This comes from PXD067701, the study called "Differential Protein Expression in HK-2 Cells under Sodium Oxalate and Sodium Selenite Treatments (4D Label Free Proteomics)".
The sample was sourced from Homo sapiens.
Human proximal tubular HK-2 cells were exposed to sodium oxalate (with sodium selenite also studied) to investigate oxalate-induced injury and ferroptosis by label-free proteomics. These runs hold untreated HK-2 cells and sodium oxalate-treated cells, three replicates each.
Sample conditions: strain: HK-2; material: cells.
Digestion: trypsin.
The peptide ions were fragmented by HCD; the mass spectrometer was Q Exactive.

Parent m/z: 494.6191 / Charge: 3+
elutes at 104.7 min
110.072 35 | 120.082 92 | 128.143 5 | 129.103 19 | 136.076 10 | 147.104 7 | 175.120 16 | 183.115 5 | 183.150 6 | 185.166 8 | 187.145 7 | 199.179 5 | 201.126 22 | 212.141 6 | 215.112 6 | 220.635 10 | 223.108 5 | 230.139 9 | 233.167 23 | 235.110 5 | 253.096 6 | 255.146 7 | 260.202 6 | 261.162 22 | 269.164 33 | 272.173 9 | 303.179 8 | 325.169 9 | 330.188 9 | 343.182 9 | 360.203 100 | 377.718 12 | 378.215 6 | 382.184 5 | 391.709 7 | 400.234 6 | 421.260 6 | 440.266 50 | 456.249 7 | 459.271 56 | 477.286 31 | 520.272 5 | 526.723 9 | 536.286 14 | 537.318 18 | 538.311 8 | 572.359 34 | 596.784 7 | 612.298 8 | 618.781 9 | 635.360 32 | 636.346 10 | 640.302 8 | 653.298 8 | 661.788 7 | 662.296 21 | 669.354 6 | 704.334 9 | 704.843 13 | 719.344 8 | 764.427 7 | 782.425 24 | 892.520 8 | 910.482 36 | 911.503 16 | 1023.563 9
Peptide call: GLIHDVFQLVGAGR
Assignment confidence: firm
Modified residues: none
Chemical formula: C67H108N20O18
Error: +13.8 ppm
Explained intensity: 47%
Backbone bonds with an ion: 9 of 13
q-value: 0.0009
Source protein: Endoplasmic reticulum aminopeptidase 2 (ERAP2, Q6P179)
Taxon: Homo sapiens
Cleavage: one end was not made by the enzyme
Order not shown by the fragments: G1-H4, A12-G13
Annotated peaks: 175.120 y1 | 303.179 y3 | 360.203 y4 | 459.271 y5 | 230.139 y5++ | 572.359 y6 | 421.260 b4 | 536.286 b5 | 635.360 b6 | 782.425 b7 | 391.709 b7++ | 910.482 b8 | 1023.563 b9 | 215.112 y2-NH3 | 253.096 internal HD | 110.072 immonium H | 120.082 immonium F